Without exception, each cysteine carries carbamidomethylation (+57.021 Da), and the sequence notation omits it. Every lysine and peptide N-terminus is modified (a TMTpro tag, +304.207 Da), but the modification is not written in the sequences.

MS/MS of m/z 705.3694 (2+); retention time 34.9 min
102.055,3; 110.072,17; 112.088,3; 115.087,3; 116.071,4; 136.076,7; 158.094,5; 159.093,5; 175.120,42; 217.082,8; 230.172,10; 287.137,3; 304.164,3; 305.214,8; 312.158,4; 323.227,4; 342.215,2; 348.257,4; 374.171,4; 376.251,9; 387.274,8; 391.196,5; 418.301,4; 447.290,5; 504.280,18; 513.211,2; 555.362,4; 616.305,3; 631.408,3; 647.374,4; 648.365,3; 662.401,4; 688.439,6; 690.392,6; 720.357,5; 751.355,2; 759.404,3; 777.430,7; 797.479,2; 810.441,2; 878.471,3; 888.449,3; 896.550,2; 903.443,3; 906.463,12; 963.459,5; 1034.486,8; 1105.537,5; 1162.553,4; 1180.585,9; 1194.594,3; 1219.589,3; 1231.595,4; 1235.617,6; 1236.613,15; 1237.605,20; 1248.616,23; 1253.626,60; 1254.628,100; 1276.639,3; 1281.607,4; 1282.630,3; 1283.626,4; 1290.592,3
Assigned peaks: 102.06 -> E immonium | 112.09 -> R-NH3 immonium | 158.09 -> y1-NH3+ | 159.09 -> W immonium | 175.12 -> y1+ | 287.14 -> y2-NH3+ | 304.16 -> y2+ | 305.21 -> cleaved tag | 348.26 -> a1+ | 374.17 -> y3-NH3+ | 376.25 -> b1+ | 391.20 -> y3+ | 447.29 -> b2+ | 504.28 -> y4+ | 616.31 -> y5-NH3+ | 662.40 -> a4+ | 690.39 -> b4+ | 720.36 -> y6+ | 759.40 -> b5-H2O+ | 777.43 -> b5+ | 878.47 -> a6+ | 888.45 -> b6-H2O+ | 906.46 -> b6+ | 963.46 -> y8+ | 1034.49 -> y9+ | 1235.62 -> b9+
Hits:
  AAGWSELSER (prob. 0.90)
Modified residues: only the fixed ones | Formula: C55[13C]7H97N15[15N]2O20 | Explained intensity: 33% | Protein match: Pterin-4-alpha-carbinolamine dehydratase 2 (Pcbd2, Q9CZL5) | Protein positions: 55-64 | Species: Mus musculus | Neutral mass: 1408.724 Da | Order taken from the database: G3-W4

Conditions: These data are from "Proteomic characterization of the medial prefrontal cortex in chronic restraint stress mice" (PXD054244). The biological material was derived from Mus musculus. Experimental condition: material: medial prefrontal cortex. Proteins were digested with trypsin. Tandem mass spectra were obtained on Orbitrap Fusion Lumos.